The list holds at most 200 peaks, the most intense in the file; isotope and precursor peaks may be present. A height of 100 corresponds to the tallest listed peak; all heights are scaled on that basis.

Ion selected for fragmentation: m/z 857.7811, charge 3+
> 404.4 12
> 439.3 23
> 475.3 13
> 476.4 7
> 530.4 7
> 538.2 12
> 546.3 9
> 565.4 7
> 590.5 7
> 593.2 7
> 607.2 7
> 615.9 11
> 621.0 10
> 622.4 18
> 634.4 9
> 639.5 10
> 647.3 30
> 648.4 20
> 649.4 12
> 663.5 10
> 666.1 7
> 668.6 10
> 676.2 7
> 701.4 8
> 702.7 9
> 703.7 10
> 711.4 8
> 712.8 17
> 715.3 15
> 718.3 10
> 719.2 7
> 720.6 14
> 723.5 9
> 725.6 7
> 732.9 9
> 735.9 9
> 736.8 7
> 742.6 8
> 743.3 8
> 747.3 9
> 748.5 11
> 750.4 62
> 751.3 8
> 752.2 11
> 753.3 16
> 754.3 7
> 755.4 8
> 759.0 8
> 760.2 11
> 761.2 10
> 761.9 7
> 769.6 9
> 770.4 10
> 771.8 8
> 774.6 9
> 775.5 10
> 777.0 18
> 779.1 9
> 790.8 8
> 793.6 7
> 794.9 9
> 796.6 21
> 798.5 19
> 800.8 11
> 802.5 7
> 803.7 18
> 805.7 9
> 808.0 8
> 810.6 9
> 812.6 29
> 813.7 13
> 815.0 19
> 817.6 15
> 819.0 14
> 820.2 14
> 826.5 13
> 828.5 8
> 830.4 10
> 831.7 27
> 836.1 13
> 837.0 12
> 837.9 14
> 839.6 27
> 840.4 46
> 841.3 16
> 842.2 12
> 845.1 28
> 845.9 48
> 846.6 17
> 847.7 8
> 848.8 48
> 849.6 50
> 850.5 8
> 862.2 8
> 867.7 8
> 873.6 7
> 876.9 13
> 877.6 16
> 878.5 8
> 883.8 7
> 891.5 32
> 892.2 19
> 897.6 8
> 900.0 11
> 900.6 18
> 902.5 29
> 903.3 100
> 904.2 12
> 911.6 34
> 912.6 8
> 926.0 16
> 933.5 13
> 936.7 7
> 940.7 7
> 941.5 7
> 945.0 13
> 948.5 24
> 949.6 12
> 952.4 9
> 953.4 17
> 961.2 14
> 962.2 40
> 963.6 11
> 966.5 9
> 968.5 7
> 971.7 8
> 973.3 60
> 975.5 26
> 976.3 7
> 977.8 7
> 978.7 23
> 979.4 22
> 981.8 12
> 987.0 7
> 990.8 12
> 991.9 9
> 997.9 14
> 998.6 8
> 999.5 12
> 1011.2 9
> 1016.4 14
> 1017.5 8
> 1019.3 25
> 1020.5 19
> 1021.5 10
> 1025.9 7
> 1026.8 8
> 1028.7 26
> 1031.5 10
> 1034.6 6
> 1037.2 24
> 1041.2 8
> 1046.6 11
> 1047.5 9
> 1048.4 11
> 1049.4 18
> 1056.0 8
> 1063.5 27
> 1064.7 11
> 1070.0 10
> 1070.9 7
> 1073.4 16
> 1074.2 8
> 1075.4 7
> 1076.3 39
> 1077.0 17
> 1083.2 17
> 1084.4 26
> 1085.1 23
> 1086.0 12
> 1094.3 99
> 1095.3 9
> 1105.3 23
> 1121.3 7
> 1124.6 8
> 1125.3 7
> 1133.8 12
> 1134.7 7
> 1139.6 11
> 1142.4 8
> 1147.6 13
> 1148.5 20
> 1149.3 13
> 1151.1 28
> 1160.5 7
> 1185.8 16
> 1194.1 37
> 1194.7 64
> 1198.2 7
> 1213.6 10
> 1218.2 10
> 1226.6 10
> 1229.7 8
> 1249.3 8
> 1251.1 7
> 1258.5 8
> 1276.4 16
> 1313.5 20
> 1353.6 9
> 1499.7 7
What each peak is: 475.3 y4; 621.0 b11²⁺; 622.4 y5; 750.4 y6; 751.3 y6 iso1; 777.0 b14²⁺; 812.6 b15²⁺; 849.6 y7; 850.5 y7 iso1; 862.2 b16²⁺; 891.5 y16²⁺; 911.6 b17²⁺; 948.5 y8; 949.6 y8 iso1; 973.3 y17²⁺; 975.5 b18²⁺; 1037.2 y18²⁺; 1094.3 y19²⁺; 1147.6 y10; 1194.1 y21²⁺; 1229.7 y22²⁺; 1353.6 b12
Putative peptide: IASLNQYSEHPLAQAVVQFAQEK
Chance of being right: 99%
Calculated mass: 2570.3129 Da; Precursor error: +3.3 ppm; Matched intensity: 20%; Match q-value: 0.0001; Order not fixed by the main ion series: S3-L4, S8-P11, A20-K23

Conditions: The study's record names Bathymodiolus thermophilus and Bathymodiolus azoricus. Conditions of this sample: material: gill tissue. Digestion: trypsin. Fragment tolerance: 0.5 m/z.